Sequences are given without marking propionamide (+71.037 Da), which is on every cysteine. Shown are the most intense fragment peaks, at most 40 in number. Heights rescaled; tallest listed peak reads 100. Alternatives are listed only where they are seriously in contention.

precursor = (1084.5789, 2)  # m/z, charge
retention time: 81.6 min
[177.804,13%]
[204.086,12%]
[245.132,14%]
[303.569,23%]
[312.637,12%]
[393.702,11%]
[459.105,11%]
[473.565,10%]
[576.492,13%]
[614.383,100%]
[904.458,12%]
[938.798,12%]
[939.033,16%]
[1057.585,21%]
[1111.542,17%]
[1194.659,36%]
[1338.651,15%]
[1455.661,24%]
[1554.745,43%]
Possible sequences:
#1 MLVSSEDVLHSWAVPSLGLK (confidence 0.60)
Measured neutral mass: 2167.143 Da
Peak annotations: 245.13: b2+ | 614.38: y6+ | 904.46: y17-NH3++ | 1057.59: y10+ | 1111.54: b10+ | 1194.66: y11+ | 1455.66: b13+ | 1554.75: b14+

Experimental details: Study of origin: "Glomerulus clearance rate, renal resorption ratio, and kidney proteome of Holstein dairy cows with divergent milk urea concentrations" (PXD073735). This one is from Bos taurus. The sample: strain: German Holstein; material: kidney cortex and medulla; medium: total mixed ration, 15% crude protein. Digestion protease: trypsin. The experiment used Q Exactive HF as its mass spectrometer.